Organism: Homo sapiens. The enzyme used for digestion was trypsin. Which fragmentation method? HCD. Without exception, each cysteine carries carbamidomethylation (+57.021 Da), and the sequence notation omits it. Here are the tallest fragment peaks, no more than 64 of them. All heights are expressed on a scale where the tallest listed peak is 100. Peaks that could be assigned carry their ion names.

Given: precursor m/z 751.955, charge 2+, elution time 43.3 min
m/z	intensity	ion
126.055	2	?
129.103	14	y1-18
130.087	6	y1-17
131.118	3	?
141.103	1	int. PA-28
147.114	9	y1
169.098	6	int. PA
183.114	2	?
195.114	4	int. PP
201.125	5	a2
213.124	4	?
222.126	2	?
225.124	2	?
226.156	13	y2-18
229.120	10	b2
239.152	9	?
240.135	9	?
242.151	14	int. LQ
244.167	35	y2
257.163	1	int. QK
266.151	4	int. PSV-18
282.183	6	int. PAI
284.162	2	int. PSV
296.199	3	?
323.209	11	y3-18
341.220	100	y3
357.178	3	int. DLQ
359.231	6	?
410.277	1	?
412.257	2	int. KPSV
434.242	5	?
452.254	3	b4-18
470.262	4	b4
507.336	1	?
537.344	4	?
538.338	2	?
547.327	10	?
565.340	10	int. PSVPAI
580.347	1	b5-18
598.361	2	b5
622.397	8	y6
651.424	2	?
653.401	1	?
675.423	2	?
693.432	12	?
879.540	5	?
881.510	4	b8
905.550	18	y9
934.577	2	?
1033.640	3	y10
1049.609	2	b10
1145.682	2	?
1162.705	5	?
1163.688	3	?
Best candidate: LDLQKPSVPAIPPK - 0.99
Modified residues: none
Monoisotopic mass: 1501.8868 Da
Source protein: SH3 domain-containing kinase-binding protein 1 (SH3KBP1, Q96B97)
Protein's organism: Homo sapiens
Stretches of unproven order: L1-D2, L3-Q4, P6-V8, P9-A10